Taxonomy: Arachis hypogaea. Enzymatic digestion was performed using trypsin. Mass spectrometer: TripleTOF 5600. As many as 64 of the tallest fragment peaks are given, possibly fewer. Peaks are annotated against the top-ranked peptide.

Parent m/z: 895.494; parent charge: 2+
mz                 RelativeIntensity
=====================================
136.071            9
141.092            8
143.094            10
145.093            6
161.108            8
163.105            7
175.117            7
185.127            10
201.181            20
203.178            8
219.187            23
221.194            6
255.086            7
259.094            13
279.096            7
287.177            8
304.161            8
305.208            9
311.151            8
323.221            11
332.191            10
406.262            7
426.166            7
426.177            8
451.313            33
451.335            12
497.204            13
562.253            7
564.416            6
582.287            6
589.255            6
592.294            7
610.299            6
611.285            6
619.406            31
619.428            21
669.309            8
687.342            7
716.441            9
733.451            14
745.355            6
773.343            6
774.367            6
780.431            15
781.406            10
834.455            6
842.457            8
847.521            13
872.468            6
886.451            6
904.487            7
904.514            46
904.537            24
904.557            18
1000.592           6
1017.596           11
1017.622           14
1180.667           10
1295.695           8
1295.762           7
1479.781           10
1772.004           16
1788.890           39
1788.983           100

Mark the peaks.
{"451.31": "y1 +K[iTRAQ8plex]", "619.41": "y3 +PA", "733.45": "y4 +N", "904.51": "y6 +GN", "1017.60": "y7 +I", "1180.67": "y8 +Y", "1295.70": "y9 +D", "185.13": "b2 +LA", "332.19": "b3 +F", "610.30": "b5 +YD", "773.34": "b6 +Y", "886.45": "b7 +I", "1000.59": "y7-NH3", "582.29": "a5", "745.36": "a6", "426.17": "int(FYD)", "497.20": "int(AFYD)"}

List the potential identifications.
* LAFYDYIGNNPAK[iTRAQ8plex] (99%)

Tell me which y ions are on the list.
y1, y3, y4, y6, y7, y8 and y9.

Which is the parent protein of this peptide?
NADH-plastoquinone oxidoreductase subunit 2 (Ahy_A02g008637, A0A445EF39), residues 309 to 321 (other genes whose proteins hold it: 5).

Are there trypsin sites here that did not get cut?
Count: 0.